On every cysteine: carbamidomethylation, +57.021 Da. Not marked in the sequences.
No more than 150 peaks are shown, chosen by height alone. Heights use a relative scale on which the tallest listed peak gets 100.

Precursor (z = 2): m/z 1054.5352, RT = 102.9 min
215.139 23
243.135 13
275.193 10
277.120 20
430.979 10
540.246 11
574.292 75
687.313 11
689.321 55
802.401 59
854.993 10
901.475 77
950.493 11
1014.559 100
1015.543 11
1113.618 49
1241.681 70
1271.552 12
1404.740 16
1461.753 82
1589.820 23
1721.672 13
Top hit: ELFEQGYQVIVLDGDNIR (confident)
Monoisotopic mass: 2107.0586 Da
Precursor mass error: -1.3 ppm
Matched intensity: 84%
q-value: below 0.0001
Protein match: Probable adenylyl-sulfate kinase (cysC, O34577)
Position in protein: 49-66
Protein's organism: Bacillus subtilis
Neutral mass: 2107.056 Da
Residues the ladder does not order: E1-L2, F3-E4, G14-R18
Fragment annotation: 215.139: a2, 243.135: b2, 574.292: y5, 689.321: y6, 802.401: y7, 901.475: y8, 1014.559: y9, 1113.618: y10, 1241.681: y11, 1404.740: y12, 1461.753: y13, 1589.820: y14

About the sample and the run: Species listed for the study: Escherichia coli and Bacillus subtilis subsp. subtilis 6051-HGW. Sample conditions: strain: ATCC 6051; material: cells; medium: Bacillus minimal medium with glucose; treatment: glucose-2-13C labeling; dose: 0% 13C2 glucose (natural abundance). The sample was digested using trypsin. Instrument: Q Exactive Plus, HCD.